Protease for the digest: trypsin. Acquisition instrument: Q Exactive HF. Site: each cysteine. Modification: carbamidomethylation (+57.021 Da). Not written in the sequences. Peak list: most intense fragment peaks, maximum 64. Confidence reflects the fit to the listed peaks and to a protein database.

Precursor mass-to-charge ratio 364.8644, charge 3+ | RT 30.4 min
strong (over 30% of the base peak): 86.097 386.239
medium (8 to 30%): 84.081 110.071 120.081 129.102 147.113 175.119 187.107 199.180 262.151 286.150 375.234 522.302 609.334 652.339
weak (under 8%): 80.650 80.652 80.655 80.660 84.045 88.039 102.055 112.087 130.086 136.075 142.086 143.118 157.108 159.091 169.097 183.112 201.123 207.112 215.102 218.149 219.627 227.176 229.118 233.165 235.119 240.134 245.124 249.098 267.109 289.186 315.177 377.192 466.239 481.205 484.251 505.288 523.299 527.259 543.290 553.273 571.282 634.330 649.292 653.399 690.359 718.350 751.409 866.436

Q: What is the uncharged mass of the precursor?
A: 1091.571 Da, found by subtracting 1.00728 from the m/z and multiplying the difference by 3.

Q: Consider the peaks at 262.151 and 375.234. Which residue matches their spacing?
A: The separation is 113.083, consistent with leucine or isoleucine (L/I) at residue mass 113.084.

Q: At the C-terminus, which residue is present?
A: R, arginine.

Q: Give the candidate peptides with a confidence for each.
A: REPTSFISR, 99%

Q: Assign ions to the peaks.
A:
  175.12 y1
  262.15 y2
  375.23 y3
  522.30 y4
  609.33 y5
  286.15 b2
  484.25 b4
  571.28 b5
  718.35 b6
  157.11 y1-H2O
  245.12 y2-NH3
  466.24 b4-H2O
  553.27 b5-H2O
  543.29 a5
  690.36 a6
  183.11 internal IS-H2O
  201.12 internal IS
  84.05 immonium E-H2O
  86.10 immonium L/I
  102.06 immonium E
  112.09 immonium R-NH3
  120.08 immonium F
Likely interfering peptide: LLDVEHPAAK, charge 3, m/z 364.87; its peaks: y1 147.11, y2 218.15, b2 227.18, y3 289.19, y4 386.24, y5 523.30, y6 652.34, y7 751.41, y8 866.44